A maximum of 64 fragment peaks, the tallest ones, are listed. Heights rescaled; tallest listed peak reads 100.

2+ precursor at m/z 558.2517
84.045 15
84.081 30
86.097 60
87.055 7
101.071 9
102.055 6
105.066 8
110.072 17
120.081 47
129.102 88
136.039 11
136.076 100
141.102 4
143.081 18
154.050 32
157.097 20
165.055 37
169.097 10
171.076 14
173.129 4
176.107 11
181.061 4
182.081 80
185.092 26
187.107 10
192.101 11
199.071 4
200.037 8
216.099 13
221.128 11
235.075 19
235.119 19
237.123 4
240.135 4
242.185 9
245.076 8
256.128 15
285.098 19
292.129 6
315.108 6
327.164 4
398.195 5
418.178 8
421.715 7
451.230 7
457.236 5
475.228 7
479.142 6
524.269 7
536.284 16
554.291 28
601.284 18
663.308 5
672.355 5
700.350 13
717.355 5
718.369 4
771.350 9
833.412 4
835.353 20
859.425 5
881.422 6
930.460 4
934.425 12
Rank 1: SM[Oxidation]DELKDVY
Estimated probability: 99%
Mods: oxidation on M2; Elemental formula: C47H74N10O19S; Theoretical neutral mass: 1114.4852 Da; Bond coverage: 5 of 8; Species: Homo sapiens; Precursor neutral mass: 1114.489 Da; Order taken from the database: S1-M2, D3-E4, K6-D7
Interpreted peaks:
imm E-H2O	84.045
imm K-NH3	84.081
imm L/I	86.097
imm E	102.055
imm Y	136.076
b2-CH4SO	171.076
y1	182.081
b2	235.075
b7++	418.178
b4	479.142
y4	524.269
b7-CH4SO	771.350
b7	835.353
y7	881.422
b8	934.425

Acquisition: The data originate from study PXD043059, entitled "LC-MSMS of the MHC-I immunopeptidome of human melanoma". The analysed material came from Homo sapiens. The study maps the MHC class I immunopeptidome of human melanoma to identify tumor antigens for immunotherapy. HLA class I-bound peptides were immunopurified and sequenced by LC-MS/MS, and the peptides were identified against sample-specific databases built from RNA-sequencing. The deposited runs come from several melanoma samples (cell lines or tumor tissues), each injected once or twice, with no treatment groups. Recorded for this sample: extract: MHC class I immunoprecipitated peptides. No protease step here; the peptides were measured undigested. The peptides were measured on orbitrap.